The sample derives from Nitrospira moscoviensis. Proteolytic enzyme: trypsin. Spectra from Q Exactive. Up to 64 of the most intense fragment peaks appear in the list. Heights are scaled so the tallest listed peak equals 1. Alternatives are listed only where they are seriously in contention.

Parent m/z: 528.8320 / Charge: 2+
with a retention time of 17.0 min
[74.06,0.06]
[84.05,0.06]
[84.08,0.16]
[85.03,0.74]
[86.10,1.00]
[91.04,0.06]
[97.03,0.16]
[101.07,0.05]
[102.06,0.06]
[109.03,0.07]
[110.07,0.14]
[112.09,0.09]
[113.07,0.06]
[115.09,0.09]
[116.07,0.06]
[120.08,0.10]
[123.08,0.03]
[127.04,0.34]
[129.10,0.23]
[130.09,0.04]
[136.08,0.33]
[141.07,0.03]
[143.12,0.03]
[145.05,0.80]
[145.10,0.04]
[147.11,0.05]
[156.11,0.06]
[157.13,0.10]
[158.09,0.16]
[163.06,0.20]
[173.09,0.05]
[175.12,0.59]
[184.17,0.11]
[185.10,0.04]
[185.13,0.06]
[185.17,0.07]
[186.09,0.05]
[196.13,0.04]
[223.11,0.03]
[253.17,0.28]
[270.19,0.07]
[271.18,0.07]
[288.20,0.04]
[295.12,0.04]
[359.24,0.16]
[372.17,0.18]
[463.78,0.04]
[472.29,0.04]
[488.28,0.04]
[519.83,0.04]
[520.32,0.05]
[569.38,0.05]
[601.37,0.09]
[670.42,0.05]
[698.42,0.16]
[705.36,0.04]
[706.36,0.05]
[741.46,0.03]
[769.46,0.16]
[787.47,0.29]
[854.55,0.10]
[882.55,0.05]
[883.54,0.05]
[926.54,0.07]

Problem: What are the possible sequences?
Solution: {"IRSVIEALR": "firm, 99%"}

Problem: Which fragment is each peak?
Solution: 86.10: Imm-L/I; 175.12: y_1; 787.47: y_7; 253.17: b_2-NH3; 359.24: y_3; 158.09: y_1-NH3; 698.42: b_6; 769.46: b_7; 854.55: a_8; 112.09: Imm-R-NH3; 601.37: y_5; 270.19: b_2; 271.18: y_2-NH3; 926.54: y_8-NH3; 102.06: Imm-E; 84.05: Imm-E-H2O; 882.55: b_8; 520.32: precursor-NH3++; 569.38: b_5; 463.78: y_8-NH3++; 472.29: y_8++; 488.28: y_4; 519.83: precursor-H2O++; 288.20: y_2